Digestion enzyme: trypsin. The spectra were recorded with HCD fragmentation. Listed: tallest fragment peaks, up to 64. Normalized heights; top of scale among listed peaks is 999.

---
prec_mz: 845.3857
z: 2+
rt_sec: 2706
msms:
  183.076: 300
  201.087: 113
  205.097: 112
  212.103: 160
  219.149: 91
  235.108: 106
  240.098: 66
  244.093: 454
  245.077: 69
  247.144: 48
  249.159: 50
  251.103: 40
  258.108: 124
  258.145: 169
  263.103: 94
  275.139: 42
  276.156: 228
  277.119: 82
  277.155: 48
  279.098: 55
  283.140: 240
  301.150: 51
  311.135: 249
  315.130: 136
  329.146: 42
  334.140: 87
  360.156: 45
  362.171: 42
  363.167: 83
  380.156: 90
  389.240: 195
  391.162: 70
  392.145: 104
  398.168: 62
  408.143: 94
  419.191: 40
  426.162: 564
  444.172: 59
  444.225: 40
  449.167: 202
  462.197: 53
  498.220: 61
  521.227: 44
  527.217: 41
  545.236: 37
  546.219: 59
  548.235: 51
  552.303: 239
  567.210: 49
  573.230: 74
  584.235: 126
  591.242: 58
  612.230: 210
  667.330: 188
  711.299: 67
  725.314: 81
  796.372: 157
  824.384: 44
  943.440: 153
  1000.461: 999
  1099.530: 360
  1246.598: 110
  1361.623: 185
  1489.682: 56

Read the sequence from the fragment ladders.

At charge 2+, a precursor m/z of 845.3857 gives a neutral mass of 1688.757 Da.

Series: y; read from: C-terminus; start: water plus a proton (19.018):
y2 276.156: +257.138 = a gap consistent with E + K, or R + T
y3 389.240: +113.084 = L/I
y4 552.303: +163.063 = Y
y5 667.330: +115.027 = D
y6 796.372: +129.042 = E
y7 943.440: +147.068 = F
y8 1000.461: +57.021 = G
y9 1099.530: +99.069 = V
y10 1246.598: +147.068 = F
y11 1361.623: +115.025 = D
y? 1489.682: +128.059 = a gap consistent with Q, or A + G
Whole peptide (MH+) minus the last y ion: 200.08 = a gap consistent with A + E

We read the b series from the N-terminus, starting from a proton (1.007):
b2 201.087: +200.080 = a gap consistent with A + E, or C + P
b3 258.108: +57.021 = G
b4 329.146: +71.038 = A
b5 444.172: +115.026 = D
b6 591.242: +147.070 = F

Combined: {200.080}GADFVGFEDYL{257.138}. These steps give only the mass of each gap. Read L as L or I.

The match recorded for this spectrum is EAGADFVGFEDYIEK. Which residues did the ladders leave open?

200.080 = EA (calculated 200.080)
257.138 = EK (calculated 257.138)
The peptide's calculated mass is 1688.757 Da.

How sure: 0.99
Explained peaks: b2-H2O at 183.076; b2 at 201.087; GF internal at 205.097; FV-CO internal at 219.149; DF-CO internal at 235.108; b3-H2O at 240.098; GAD internal at 244.093; ED internal at 245.077; FV internal at 247.144; YI-CO internal at 249.159; DY-CO internal at 251.103; b3 at 258.108; y2-H2O at 258.145; DF internal at 263.103; y2 at 276.156; FE internal at 277.119; YI internal at 277.155; DY internal at 279.098; a4 at 301.150; b4-H2O at 311.135; AGAD internal at 315.130; b4 at 329.146; ADF internal at 334.140; DFV internal at 362.171; y3 at 389.240; GADF internal at 391.162; FED internal at 392.145; EDY internal at 408.143; DFVG internal at 419.191; b5-H2O at 426.162; b5 at 444.172; GFED internal at 449.167; EDYI internal at 521.227; y4 at 552.303; b6-H2O at 573.230; b6 at 591.242; y5 at 667.330; y6 at 796.372; y7 at 943.440; y8 at 1000.461; y9 at 1099.530; y10 at 1246.598; y11 at 1361.623; y13 at 1489.682